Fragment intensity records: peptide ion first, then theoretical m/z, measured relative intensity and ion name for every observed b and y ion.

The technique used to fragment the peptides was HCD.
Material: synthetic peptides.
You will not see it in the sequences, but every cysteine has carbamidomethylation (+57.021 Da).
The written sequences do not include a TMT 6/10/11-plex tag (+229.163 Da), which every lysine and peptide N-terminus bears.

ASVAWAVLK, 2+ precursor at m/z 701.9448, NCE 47
301.207 : 55 [b1]
376.276 : 51 [y1]
388.239 : 100 [b2]
487.308 : 68 [b3]
489.360 : 34 [y2]
558.345 : 90 [b4]
588.428 : 16 [y3]
659.465 : 14 [y4]
744.424 : 30 [b5]
815.461 : 25 [b6]
845.545 : 5 [y5]
914.530 : 5 [b7]
916.582 : 3 [y6]

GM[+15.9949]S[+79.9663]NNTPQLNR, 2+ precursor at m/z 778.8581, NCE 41
175.119 : 65 [y1]
287.192 : 46 [b1]
289.162 : 17 [y2]
402.246 : 17 [y3]
434.227 : 6 [b2]
530.305 : 6 [y4]
627.357 : 100 [y5]
728.405 : 21 [y6]
842.448 : 12 [y7]
956.491 : 24 [y8]

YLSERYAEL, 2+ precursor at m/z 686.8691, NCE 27
261.145 : 3 [y2]
393.234 : 23 [b1]
439.750 : 23 [b5^2+]
506.318 : 13 [b2]
521.282 : 10 [b6^2+]
556.801 : 13 [b7^2+]
621.322 : 100 [b8^2+]
651.346 : 23 [y5]
722.392 : 20 [b4]
867.421 : 10 [y7]
980.505 : 17 [y8]